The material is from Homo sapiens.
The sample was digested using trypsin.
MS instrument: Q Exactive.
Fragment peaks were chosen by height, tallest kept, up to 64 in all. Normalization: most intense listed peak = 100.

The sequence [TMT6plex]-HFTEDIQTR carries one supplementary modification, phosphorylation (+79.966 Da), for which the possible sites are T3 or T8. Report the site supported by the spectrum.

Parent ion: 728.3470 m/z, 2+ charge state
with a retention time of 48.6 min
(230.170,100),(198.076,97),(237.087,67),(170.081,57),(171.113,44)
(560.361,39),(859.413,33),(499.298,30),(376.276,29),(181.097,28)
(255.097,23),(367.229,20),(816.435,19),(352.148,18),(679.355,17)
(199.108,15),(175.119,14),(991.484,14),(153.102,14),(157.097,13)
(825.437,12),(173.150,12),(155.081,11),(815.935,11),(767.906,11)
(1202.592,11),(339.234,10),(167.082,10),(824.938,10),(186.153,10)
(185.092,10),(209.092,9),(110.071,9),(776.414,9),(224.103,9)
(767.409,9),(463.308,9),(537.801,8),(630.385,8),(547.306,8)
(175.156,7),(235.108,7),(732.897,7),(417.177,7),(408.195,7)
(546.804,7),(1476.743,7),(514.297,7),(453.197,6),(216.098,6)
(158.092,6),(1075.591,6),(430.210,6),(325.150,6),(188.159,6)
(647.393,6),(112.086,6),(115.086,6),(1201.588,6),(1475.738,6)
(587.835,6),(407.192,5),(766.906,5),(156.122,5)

Localized to T8: [TMT6plex]-HFTEDIQT[Phospho]R. Ion evidence (b5^2+ at 430.210 and b5 at 859.413) fits T8, not T3.

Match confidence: 0.99
Assignments: 110.071 [imm(H)]; 112.086 [imm(R-NH3)]; 158.092 [y1-NH3]; 175.119 [y1]; 230.170 [tag ion]; 339.234 [a1]; 367.229 [b1]; 430.210 [b5^2+]; 499.298 [y4-H3PO4]; 514.297 [b2]; 679.355 [parent-H3PO4^2+]; 859.413 [b5]; 991.484 [y8-H3PO4]